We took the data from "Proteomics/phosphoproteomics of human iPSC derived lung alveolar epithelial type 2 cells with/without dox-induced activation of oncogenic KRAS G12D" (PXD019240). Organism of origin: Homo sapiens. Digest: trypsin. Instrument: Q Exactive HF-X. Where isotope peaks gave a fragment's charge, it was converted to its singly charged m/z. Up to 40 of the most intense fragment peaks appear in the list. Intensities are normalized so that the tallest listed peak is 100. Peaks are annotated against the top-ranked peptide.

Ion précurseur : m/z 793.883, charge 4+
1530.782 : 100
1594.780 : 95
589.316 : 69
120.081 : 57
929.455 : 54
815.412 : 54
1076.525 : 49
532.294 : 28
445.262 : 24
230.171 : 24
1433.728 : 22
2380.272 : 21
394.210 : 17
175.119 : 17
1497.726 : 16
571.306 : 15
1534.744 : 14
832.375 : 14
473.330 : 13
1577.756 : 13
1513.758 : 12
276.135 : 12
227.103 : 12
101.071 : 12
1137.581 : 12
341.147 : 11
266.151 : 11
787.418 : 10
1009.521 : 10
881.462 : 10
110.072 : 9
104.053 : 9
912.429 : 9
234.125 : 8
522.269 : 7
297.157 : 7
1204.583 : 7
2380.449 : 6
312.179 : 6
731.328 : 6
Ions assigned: 175.119: y1 +R, 312.179: y2 +H, 731.328: y6, 832.375: y7 +T, 1497.726: y13, 1594.780: y14 +P, 445.262: b3 +(tmt)-SGA, 532.294: b4 +S, 589.316: b5 +G, 815.412: b7 +PE, 929.455: b8 +N, 1076.525: b9 +F, 1204.583: b10 +Q, 881.462: y8-CH4SO, 1009.521: y9-CH4SO, 1137.581: y10-CH4SO, 1433.728: y13-CH4SO, 1530.782: y14-CH4SO, 1577.756: y14-NH3, 571.306: b5-H2O, 912.429: b8-NH3, 787.418: a7, 227.103: int PE, 266.151: int PPA, 276.135: int FQ, 297.157: int PAQ, 341.147: int PEN, 394.210: int PPAQ, 522.269: int PPAQQ, 101.071: imm Q, 104.053: imm M, 110.072: imm H, 120.081: imm F, 230.171: cleaved tag
Top candidate: (tmt)-SGASGPENFQVGSMPPAQQQITSGQM(ox)HR
Posterior probability: 90%
Also possible: n/a
Bonds covered: 13 of 27
Protein: Talin-1 (TLN1, Q9Y490)
Position in protein: 455-482
Protein's organism: Homo sapiens
Precursor neutral mass: 3171.503 Da
Residues whose order the peaks leave open: S1-A3, P6-E7, V11-M14, P16-I21, S23-M26